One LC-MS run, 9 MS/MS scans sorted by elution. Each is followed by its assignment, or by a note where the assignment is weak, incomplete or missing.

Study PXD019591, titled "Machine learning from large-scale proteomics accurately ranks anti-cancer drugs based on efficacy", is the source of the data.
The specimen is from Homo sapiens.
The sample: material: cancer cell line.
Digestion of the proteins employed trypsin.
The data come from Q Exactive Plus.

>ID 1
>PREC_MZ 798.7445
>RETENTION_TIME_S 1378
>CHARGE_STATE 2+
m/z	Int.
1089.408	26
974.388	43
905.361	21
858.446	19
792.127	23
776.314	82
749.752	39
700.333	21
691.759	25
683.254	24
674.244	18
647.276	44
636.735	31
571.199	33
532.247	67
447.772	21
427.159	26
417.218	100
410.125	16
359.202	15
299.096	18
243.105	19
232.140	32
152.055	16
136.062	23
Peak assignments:
ion	m/z
y(2)	232.140
y(4)	417.218
y(5)	532.247
y(6)	647.276
y(7)	776.314
y(8)	905.361
b(3)	243.105
y(9)-98	974.388
y(10)-98	1089.408
b(5)-98	427.159
parent-98^2	749.752
Proposed sequence: AGNS(ph)DS(ph)EEDDANGR - 99%
Calculated mass: 1595.4774 Da | Intensity explained: 62% | Backbone bonds with an ion: 7 of 13 | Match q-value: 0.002 | Observed mass: 1595.474 Da

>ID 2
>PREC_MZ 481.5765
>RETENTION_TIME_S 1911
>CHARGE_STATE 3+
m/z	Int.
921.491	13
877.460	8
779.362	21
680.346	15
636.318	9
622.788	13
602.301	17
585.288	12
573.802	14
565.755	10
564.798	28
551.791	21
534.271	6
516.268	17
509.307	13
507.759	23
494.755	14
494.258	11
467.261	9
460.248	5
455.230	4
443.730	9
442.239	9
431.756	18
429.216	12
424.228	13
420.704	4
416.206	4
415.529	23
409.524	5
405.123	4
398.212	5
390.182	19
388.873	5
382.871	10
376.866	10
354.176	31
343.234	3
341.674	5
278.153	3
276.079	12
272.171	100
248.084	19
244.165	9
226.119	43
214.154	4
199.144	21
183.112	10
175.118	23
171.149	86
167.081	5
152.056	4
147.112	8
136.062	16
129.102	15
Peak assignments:
ion	m/z
y(1)	175.118
y(2)	272.171
y(10)^2	622.788
y(10)^3	415.529
b(2)	199.144
y(4)-98	442.239
y(6)-98	680.346
y(8)-98	921.491
y(9)-17^2	565.755
y(10)-98^2	573.802
b(9)-17^2	494.258
a(2)	171.149
internal-PQQ	354.176
internal-PQQI	467.261
Proposed sequence: VVPQQITHTS(ph)PR - 45% / VVPQQIT(ph)HTSPR - 45%
Localization is not certain.
Observed mass: 1441.708 Da

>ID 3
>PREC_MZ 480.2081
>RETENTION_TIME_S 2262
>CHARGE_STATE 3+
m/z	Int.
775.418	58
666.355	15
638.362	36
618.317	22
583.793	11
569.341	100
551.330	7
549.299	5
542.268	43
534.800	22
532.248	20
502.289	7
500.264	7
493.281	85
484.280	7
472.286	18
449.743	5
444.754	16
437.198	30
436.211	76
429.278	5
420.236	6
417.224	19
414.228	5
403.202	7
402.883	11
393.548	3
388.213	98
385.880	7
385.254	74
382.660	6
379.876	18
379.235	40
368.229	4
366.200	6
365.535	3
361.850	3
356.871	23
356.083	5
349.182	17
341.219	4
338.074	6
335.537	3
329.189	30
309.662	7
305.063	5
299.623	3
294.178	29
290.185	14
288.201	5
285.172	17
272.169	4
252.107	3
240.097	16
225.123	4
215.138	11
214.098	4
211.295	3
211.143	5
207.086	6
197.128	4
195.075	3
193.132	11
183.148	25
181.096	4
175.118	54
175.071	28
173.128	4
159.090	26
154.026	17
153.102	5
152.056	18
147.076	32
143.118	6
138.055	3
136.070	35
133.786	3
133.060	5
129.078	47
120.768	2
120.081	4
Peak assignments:
ion	m/z
y(1)	175.118
y(2)	288.201
y(3)	385.254
y(3)^2	193.132
y(4)	472.286
y(5)	569.341
y(5)^2	285.172
y(7)^2	437.198
y(9)^2	542.268
y(9)^3	361.850
b(2)	175.071
b(3)	356.083
y(3)-17	368.229
y(5)-18	551.330
y(6)-98	638.362
y(7)-98	775.418
y(7)-98^2	388.213
y(8)-98^2	444.754
y(9)-98^2	493.281
y(10)-98^2	583.793
b(3)-18	338.074
a(2)	147.076
internal-PL-28	183.148
internal-PL	211.143
internal-HS(ph)	305.063
Proposed sequence: SST(ph)PLHS(ph)PSPIR - 95%
Calculated mass: 1437.6055 Da | Intensity explained: 53% | Backbone bonds with an ion: 8 of 11 | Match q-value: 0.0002 | Observed mass: 1437.602 Da

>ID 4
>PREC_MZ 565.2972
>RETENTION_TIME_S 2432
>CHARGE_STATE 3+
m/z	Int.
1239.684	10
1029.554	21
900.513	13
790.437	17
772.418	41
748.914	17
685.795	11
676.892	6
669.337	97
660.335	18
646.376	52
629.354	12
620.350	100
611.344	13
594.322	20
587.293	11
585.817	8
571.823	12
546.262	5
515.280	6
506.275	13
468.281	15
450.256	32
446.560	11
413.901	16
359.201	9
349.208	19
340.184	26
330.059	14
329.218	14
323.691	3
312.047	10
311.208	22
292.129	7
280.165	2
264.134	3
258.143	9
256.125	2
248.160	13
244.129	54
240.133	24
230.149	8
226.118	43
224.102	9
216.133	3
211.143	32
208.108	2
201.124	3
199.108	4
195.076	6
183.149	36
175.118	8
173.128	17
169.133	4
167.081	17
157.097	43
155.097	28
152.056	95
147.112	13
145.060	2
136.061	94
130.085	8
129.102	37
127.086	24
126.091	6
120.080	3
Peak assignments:
ion	m/z
y(1)	147.112
y(2)	248.160
y(3)	349.208
y(4)	450.256
y(6)	646.376
y(6)^2	323.691
y(12)^2	669.337
b(2)	157.097
b(3)	244.129
y(1)-17	130.085
y(2)-18	230.149
y(6)-17	629.354
y(8)-98	772.418
y(9)-98	900.513
y(10)-98	1029.554
y(10)-98^2	515.280
y(11)-98^2	571.823
y(12)-98	1239.684
y(12)-98^2	620.350
y(12)-18^2	660.335
y(13)-98^2	676.892
y(15)-98^2	748.914
b(3)-18	226.118
a(2)	129.102
a(3)	216.133
internal-GS	145.060
internal-SL-28	173.128
internal-LP-28	183.149
internal-SL	201.124
internal-LP	211.143
internal-EK-18	240.133
internal-EK	258.143
internal-PLE	340.184
internal-PLEK	468.281
Proposed sequence: VGSLPLEKGS(ph)PVTTTK - 99%
Calculated mass: 1692.8699 Da | Intensity explained: 62% | Backbone bonds with an ion: 8 of 15 | Observed mass: 1692.870 Da

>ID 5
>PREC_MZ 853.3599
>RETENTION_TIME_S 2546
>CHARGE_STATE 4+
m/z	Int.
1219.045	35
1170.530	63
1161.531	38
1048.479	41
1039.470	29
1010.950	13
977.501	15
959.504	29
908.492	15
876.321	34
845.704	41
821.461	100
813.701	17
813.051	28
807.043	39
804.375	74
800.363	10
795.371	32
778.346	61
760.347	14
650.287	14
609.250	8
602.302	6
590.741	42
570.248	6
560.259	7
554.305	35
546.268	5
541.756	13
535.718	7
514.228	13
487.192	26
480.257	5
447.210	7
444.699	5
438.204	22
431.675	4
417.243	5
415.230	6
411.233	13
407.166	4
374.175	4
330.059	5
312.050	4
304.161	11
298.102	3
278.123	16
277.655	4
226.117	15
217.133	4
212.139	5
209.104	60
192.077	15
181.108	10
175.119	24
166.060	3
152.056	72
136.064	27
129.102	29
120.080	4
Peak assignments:
ion	m/z
y(1)	175.119
y(2)	304.161
y(3)	417.243
y(4)	554.305
y(4)^2	277.655
y(7)	821.461
y(7)^2	411.233
y(8)	908.492
y(10)^2	602.302
y(23)^3	845.704
b(2)	209.104
b(7)	876.321
b(8)^2	487.192
b(9)^2	535.718
b(10)^2	609.250
y(20)-98^2	1048.479
y(22)-98^2	1170.530
b(3)-98	278.123
b(4)-98	407.166
b(6)-98	650.287
b(7)-98	778.346
b(8)-98^2	438.204
b(10)-98^2	560.259
a(2)	181.108
internal-QP	226.117
internal-PPFGD	514.228
Imm-F	120.080
Proposed sequence: AHS(ph)EKDQPPFGDSDDSVEADKS(ph)SPGIHLER - 65% / AHS(ph)EKDQPPFGDSDDSVEADKSS(ph)PGIHLER - 10% / AHS(ph)EKDQPPFGDSDDS(ph)VEADKSSPGIHLER - 10% / AHS(ph)EKDQPPFGDS(ph)DDSVEADKSSPGIHLER - 10%
Localization is not certain.
Observed mass: 3409.410 Da

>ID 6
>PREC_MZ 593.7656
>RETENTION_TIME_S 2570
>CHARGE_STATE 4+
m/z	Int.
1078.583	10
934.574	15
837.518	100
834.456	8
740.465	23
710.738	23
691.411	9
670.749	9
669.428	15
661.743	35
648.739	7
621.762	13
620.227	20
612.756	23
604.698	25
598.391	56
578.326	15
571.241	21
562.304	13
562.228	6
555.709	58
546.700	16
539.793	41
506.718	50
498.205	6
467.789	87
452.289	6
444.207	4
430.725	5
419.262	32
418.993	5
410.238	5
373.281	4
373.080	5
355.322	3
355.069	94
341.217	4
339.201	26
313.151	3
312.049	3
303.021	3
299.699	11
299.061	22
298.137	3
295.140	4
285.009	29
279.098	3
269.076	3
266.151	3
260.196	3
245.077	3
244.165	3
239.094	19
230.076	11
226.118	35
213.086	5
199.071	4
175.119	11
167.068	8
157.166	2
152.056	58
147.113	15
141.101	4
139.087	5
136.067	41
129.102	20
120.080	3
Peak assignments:
ion	m/z
y(1)	147.113
y(2)	260.196
y(3)	373.281
y(5)	598.391
y(5)^2	299.699
y(6)	669.428
y(7)	740.465
y(8)	837.518
y(8)^2	419.262
y(9)	934.574
y(9)^2	467.789
b(9)^2	604.698
y(1)-18	129.102
b(9)-98^2	555.709
b(10)-98^2	620.227
b(11)-98^2	670.749
b(11)-18^2	710.738
internal-PQ	226.118
internal-DE	245.077
internal-PPA	266.151
internal-PQL	339.201
internal-APQL	410.238
internal-PQLI	452.289
internal-PAAPQL	578.326
Proposed sequence: KRESES(ph)ES(ph)DETPPAAPQLIK - 35% / KRES(ph)ESES(ph)DETPPAAPQLIK - 35% / KRES(ph)ES(ph)ESDETPPAAPQLIK - 30%
Localization is not certain.
Observed mass: 2371.033 Da

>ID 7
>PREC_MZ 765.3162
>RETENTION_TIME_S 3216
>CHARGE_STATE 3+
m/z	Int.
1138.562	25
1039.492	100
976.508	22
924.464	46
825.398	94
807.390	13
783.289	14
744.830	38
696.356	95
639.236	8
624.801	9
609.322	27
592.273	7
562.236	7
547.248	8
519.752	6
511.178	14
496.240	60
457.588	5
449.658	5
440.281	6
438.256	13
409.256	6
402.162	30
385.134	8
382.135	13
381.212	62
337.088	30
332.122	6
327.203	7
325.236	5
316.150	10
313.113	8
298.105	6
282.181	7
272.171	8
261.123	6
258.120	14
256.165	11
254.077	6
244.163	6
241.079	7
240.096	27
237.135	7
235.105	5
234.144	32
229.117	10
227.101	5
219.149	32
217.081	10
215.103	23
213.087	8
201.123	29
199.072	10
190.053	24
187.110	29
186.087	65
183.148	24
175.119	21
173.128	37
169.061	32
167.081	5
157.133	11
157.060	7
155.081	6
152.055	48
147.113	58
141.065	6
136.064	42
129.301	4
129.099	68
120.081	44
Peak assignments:
ion	m/z
y(1)	147.113
y(2)	234.144
y(3)	381.212
y(4)	496.240
y(5)	609.322
y(6)	696.356
y(7)	825.398
y(8)	924.464
y(9)	1039.492
y(10)	1138.562
b(2)	186.087
b(4)	402.162
y(7)-18	807.390
y(11)-18^2	624.801
b(2)-17	169.061
b(3)-17	298.105
b(4)-17	385.134
internal-SI-28	173.128
internal-ES-18	199.072
internal-SI	201.123
internal-VD	215.103
internal-ES	217.081
internal-VE	229.117
internal-FS	235.105
internal-VES	316.150
Imm-F	120.081
Proposed sequence: GQESS(ph)SDQEQVDVESIDFSK - 45% / GQESSS(ph)DQEQVDVESIDFSK - 45% / GQES(ph)SSDQEQVDVESIDFSK - 5%
Localization is not certain.
Observed mass: 2292.927 Da

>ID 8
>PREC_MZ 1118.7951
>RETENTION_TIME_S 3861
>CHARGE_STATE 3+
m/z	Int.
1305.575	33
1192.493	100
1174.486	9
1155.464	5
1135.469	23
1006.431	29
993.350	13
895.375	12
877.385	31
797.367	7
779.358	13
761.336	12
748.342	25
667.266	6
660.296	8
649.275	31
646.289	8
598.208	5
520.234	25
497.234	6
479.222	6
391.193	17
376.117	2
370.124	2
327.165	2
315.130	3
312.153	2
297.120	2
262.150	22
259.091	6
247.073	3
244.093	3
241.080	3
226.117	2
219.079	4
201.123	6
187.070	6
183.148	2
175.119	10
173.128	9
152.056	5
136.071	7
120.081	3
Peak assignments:
ion	m/z
y(1)	175.119
y(2)	262.150
y(3)	391.193
y(4)	520.234
y(5)	649.275
y(6)	748.342
y(7)	877.385
y(8)	1006.431
y(9)	1135.469
y(10)	1192.493
y(11)	1305.575
b(2)	201.123
b(8)	797.367
y(10)-18	1174.486
b(4)-18	327.165
b(8)-18	779.358
a(2)	173.128
internal-GE	187.070
internal-DM-28	219.079
internal-EE-18	241.080
internal-NE	244.093
internal-DM	247.073
internal-EE	259.091
internal-DME	376.117
Proposed sequence: SISGSTYTPS(ph)EAGNELDMELGEEEVEEESR - 60% / SISGSTYT(ph)PSEAGNELDMELGEEEVEEESR - 10% / SISGS(ph)TYTPSEAGNELDMELGEEEVEEESR - 5% / SIS(ph)GSTYTPSEAGNELDMELGEEEVEEESR - 5%
Localization is not certain.
Observed mass: 3353.363 Da

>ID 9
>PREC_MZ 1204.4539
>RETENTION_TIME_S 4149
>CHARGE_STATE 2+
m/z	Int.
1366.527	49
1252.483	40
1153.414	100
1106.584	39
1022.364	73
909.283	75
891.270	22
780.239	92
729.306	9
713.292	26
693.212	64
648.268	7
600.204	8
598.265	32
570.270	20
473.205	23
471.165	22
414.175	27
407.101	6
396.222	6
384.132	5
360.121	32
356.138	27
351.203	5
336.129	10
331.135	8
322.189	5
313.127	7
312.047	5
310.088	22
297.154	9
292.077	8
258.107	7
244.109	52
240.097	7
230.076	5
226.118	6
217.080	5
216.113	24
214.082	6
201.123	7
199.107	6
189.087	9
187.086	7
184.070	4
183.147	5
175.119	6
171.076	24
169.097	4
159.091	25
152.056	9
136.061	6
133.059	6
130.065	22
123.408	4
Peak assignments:
ion	m/z
y(2)	310.088
y(5)	693.212
y(6)	780.239
y(7)	909.283
y(8)	1022.364
y(9)	1153.414
y(10)	1252.483
y(11)	1366.527
b(2)	244.109
b(3)	331.135
b(6)	648.268
y(2)-18	292.077
y(3)-18	407.101
y(7)-18	891.270
b(3)-18	313.127
b(4)-18	414.175
a(2)	216.113
internal-ST-18	171.076
internal-ST	189.087
internal-SE	217.080
internal-SHM	356.138
internal-HMD	384.132
internal-SHMD	471.165
Imm-W	159.091
Proposed sequence: GWSTSENS(ph)LNVMLESHMDC(cam)M - 80% / GWSTS(ph)ENSLNVMLESHMDC(cam)M - 10% / GWST(ph)SENSLNVMLESHMDC(cam)M - 5% / GWS(ph)TSENSLNVMLESHMDC(cam)M - 5%
Localization is not certain.
Observed mass: 2406.893 Da